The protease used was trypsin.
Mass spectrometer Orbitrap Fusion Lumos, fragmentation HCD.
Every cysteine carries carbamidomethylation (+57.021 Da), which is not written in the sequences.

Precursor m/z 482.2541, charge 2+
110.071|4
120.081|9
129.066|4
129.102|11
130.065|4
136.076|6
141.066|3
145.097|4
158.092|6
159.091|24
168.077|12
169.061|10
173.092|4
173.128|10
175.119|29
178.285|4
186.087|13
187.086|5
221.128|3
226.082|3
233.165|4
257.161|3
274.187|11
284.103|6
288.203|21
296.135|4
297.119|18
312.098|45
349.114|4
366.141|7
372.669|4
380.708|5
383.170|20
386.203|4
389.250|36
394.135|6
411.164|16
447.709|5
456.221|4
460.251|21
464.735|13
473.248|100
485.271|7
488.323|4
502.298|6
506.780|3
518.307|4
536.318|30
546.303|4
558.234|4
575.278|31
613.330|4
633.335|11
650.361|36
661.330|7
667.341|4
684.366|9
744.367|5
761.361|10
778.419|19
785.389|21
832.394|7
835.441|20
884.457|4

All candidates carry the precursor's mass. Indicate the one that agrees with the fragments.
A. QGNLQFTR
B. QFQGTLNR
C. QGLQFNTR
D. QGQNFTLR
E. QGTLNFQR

Answer: D
Counting the matched b and y ions gives 4 for A, 2 for B, 4 for C, 8 for D and 5 for E.

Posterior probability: 99%
Peak annotations: 120.081 is imm F | 158.092 is a2 | 168.077 is b2-H2O | 169.061 is b2-NH3 | 175.119 is y1 | 186.087 is b2 | 288.203 is y2 | 296.135 is b3-H2O | 297.119 is b3-NH3 | 380.708 is y6-H2O 2+ | 389.250 is y3 | 411.164 is b4-NH3 | 473.248 is parent-H2O 2+ | 518.307 is y4-H2O | 536.318 is y4 | 558.234 is b5-NH3 | 633.335 is y5-NH3 | 650.361 is y5 | 778.419 is y6 | 835.441 is y7